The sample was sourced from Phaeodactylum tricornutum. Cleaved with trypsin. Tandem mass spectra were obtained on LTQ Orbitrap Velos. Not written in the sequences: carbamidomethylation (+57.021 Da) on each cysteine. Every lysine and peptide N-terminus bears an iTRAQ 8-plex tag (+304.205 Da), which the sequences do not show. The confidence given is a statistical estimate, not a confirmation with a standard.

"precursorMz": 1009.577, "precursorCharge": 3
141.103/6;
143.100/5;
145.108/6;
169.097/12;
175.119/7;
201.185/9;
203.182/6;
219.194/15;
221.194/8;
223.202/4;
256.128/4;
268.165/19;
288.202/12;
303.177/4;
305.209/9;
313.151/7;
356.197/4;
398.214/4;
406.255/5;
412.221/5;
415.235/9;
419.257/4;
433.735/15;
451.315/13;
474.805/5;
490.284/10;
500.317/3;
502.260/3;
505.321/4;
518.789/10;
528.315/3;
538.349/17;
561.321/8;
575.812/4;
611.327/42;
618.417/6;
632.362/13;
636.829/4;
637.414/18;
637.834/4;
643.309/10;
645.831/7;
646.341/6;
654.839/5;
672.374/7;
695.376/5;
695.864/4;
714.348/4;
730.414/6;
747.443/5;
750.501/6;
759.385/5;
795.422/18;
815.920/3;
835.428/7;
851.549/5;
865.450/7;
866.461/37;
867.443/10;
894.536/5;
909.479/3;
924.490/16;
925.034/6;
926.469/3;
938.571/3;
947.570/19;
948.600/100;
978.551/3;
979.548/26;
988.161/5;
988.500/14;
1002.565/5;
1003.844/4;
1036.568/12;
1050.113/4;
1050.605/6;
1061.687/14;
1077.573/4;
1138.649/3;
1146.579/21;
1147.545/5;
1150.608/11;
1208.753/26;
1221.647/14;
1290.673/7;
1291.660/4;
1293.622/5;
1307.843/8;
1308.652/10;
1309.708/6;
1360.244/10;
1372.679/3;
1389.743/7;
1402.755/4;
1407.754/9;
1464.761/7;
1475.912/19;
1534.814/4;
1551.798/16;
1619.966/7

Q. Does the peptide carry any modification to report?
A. Negative.

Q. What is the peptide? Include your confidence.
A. NAAAYALGNASVGSPAVFLPTIVSK
How sure: 99%

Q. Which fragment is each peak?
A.
451.32	y_1
538.35	y_2
637.41	y_3
750.50	y_4
851.55	y_5
948.60	y_6
474.81	y_6 2+
1061.69	y_7
1208.75	y_8
1307.84	y_9
1475.91	y_11
1619.97	y_13
419.26	b_1
490.28	b_2
561.32	b_3
632.36	b_4
795.42	b_5
866.46	b_6
979.55	b_7
1036.57	b_8
1150.61	b_9
1221.65	b_10
1407.75	b_12
1464.76	b_13
1551.80	b_14
894.54	y_15-H2O 2+
1290.67	b_11-H2O
1291.66	b_11-NH3
1389.74	b_12-H2O
141.10	PA-CO internal
169.10	PA internal
256.13	SPA internal
268.17	PAV internal
313.15	GSPA internal
415.24	PAVF internal
528.32	PAVFL internal
305.21	tag ion